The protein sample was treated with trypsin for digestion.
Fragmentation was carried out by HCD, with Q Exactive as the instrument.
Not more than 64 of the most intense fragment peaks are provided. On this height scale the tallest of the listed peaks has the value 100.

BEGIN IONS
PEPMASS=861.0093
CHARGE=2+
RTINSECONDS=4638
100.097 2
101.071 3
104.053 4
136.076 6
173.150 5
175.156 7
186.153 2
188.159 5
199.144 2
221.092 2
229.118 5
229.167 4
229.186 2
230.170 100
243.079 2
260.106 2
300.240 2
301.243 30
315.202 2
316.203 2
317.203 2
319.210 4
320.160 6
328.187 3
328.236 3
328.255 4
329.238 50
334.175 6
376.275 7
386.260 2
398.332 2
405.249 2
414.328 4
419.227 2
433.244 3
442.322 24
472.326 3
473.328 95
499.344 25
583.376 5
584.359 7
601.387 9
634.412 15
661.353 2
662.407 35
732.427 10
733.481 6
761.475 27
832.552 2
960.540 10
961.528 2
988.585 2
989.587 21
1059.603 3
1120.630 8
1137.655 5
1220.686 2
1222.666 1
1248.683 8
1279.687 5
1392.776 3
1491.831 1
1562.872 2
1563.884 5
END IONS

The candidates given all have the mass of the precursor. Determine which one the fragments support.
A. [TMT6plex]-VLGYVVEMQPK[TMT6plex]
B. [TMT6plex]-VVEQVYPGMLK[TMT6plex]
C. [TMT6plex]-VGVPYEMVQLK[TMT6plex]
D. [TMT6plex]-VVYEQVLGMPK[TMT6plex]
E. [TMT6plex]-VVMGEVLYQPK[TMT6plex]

It is A, [TMT6plex]-VLGYVVEMQPK[TMT6plex]. b and y ions with a match: 17 for A, 3 for B, 4 for C, 5 for D and 7 for E.

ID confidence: near certain
Ions assigned: 101.071 [Imm-Q]; 104.053 [Imm-M]; 136.076 [Imm-Y]; 199.144 [internal VV]; 221.092 [internal GY]; 229.118 [internal VE]; 230.170 [whole tag]; 260.106 [internal MQ]; 301.243 [a1]; 320.160 [internal GYV]; 328.187 [internal VVE]; 329.238 [b1]; 334.175 [internal LGY]; 376.275 [y1]; 414.328 [a2]; 419.227 [internal GYVV]; 433.244 [internal LGYV]; 442.322 [b2]; 473.328 [y2]; 499.344 [b3]; 583.376 [y3-18]; 584.359 [y3-17]; 601.387 [y3]; 634.412 [a4]; 662.407 [b4]; 732.427 [y4]; 733.481 [a5]; 761.475 [b5]; 960.540 [y6]; 989.587 [b7]; 1059.603 [y7]; 1120.630 [b8]; 1220.686 [a9]; 1222.666 [y8]; 1248.683 [b9]; 1279.687 [y9]; 1392.776 [y10]